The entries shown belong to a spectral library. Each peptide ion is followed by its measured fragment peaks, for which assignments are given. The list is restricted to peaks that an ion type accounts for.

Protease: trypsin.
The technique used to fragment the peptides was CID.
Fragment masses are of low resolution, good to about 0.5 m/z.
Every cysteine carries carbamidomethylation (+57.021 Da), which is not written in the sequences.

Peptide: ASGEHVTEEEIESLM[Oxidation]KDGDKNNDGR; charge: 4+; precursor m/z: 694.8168
(232.06 : 149) y2, (570.23 : 193) y15^3+, (575.23 : 171) y5, (581.09 : 126) b6,
(765.86 : 195) y20^3+, (798.01 : 456) y14^2+, (811.51 : 539) b8 or y21^3+, (849.15 : 999) b23^3+,
(854.42 : 183) y15^2+ or y22^3+, (902.74 : 116) y24^3+, (918.90 : 146) y16^2+, (942.62 : 193) b17-H2O^2+,
(951.46 : 228) b17^2+, (1037.80 : 164) b19^2+, (1069.32 : 191) b10, (1070.32 : 149) b10 iso1
Probability: 0.99